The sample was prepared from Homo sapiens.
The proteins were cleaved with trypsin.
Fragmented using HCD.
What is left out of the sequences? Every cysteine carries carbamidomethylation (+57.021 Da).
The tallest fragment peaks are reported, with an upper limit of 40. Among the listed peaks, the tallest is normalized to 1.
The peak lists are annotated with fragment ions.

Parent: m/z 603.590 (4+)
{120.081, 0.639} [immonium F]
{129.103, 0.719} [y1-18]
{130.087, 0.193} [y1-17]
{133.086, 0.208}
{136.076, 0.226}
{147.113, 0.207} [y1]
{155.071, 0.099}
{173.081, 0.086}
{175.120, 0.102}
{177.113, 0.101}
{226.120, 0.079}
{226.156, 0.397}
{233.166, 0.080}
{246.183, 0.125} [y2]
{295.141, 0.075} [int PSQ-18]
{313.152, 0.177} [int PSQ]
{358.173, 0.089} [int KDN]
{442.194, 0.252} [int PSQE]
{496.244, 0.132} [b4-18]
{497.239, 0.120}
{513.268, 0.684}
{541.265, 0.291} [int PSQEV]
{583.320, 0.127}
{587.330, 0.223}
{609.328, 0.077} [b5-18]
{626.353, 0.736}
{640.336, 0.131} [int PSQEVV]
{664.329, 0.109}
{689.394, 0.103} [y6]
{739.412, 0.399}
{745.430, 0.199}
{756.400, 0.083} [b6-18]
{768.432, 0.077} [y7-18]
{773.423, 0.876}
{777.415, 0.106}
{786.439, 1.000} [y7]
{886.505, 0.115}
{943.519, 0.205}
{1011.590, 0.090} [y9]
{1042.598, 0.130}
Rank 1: (ac)-LKDDLFLGVKDNPKPSQEVVK
Certainty: strong, 90%
Also possible: none close
Mods: acetylation on the N-terminus; Molecular formula: C109H179N27O34; Calculated monoisotopic mass: 2410.3108 Da; Cleavages seen: 5 of 20; Protein match: Histone-lysine N-methyltransferase SMYD1 (SMYD1, Q8NB12); Location: 283-303; Organism: Homo sapiens; Measured neutral mass: 2410.331 Da